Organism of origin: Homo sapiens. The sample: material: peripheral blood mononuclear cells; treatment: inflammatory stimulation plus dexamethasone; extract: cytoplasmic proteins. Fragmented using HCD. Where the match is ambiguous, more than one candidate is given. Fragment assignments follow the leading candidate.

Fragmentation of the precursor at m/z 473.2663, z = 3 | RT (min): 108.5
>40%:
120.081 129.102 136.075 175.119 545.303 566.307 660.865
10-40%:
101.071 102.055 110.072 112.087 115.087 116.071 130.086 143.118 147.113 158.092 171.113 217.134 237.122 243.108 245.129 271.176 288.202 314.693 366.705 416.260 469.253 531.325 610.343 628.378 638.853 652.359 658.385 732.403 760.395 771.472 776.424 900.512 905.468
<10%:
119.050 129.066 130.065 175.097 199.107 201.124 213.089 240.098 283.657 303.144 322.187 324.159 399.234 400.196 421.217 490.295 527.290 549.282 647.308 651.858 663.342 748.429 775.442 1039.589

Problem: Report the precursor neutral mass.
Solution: Result 1416.777 Da; calc: (m/z − 1.00728) × 3.

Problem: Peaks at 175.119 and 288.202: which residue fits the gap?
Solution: The gap equals 113.083 and corresponds to leucine or isoleucine (L/I), which has a residue mass of 113.084.

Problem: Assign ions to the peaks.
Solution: y_1 175.12 | y_2 288.20 | y_3 416.26 | y_4 545.30 | y_5 658.39 | y_6 771.47 | y_7 900.51 | y_9²⁺ 610.34 | y_10²⁺ 660.87 | b_2 199.11 | b_5 647.31 | b_5²⁺ 324.16 | b_6 760.40 | y_1-NH3 158.09 | y_2-NH3 271.18 | y_3-NH3 399.23 | y_4-H2O 527.29 | y_8-NH3 1039.59 | y_10-H2O²⁺ 651.86 | a_2 171.11 | a_6 732.40 | internal-TYR 421.22 | Imm-Q 101.07 | Imm-E 102.06 | Imm-R-NH3 112.09 | Imm-Y 136.08 | y_10-H2O²⁺ M+1 652.36

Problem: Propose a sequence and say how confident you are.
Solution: PTYRELIEQLR - 0.99

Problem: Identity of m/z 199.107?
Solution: Peak at m/z 199.107, assigned b_2: the first 2 residues (PT), charge 1+.

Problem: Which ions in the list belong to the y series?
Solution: y1, y2, y3, y4, y5, y6, y7, y9 and y10.